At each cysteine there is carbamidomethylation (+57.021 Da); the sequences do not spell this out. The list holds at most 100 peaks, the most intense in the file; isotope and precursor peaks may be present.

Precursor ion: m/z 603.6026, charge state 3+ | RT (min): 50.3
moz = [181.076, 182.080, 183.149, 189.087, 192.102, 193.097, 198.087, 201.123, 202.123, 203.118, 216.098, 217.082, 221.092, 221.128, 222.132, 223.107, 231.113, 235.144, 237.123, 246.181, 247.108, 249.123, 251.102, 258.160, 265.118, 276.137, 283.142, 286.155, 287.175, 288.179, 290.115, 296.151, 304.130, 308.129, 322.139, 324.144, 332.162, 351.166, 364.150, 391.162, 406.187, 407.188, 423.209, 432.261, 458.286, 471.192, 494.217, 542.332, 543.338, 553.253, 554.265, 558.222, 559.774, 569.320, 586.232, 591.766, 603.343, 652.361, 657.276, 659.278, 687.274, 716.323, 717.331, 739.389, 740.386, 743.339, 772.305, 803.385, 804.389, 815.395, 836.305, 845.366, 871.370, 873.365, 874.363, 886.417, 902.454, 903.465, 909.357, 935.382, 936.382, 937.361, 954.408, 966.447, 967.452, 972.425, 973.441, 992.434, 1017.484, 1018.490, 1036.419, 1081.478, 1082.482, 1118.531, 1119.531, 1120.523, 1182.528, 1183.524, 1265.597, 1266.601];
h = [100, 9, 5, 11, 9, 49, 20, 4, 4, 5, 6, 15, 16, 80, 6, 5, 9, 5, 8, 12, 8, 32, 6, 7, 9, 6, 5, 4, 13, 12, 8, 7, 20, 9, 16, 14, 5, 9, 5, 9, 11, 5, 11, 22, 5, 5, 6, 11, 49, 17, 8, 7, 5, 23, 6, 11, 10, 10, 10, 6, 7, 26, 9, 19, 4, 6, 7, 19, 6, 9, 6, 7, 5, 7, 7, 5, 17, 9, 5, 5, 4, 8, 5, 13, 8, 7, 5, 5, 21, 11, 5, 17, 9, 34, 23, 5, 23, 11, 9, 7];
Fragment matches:
246.181	y2
432.261	y3
569.320	y4
803.385	y6
966.447	y7
1081.478	y8
1182.528	y9
591.766	y9(2+)
216.098	b3
652.361	y5-CH4SO
739.389	y6-CH4SO
902.454	y7-CH4SO
1017.484	y8-CH4SO
1118.531	y9-CH4SO
1265.597	y10-CH4SO
198.087	b3-H2O
740.386	y6-CH4SO M+1
804.389	y6 M+1
903.465	y7-CH4SO M+1
967.452	y7 M+1
1018.490	y8-CH4SO M+1
1082.482	y8 M+1
1119.531	y9-CH4SO M+1
1183.524	y9 M+1
1266.601	y10-CH4SO M+1
Candidate sequences: {"ASGYTFTDYSM[Oxidation]HWVK": "99%"}
Chemical formula: C83H113N19O25S | Monoisotopic mass: 1807.7876 Da | Error: -0.9 ppm | Explained intensity: 29% | Neutral mass: 1807.786 Da

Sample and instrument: Protein cleavage by trypsin. Acquisition details: instrument Q Exactive, fragmentation HCD.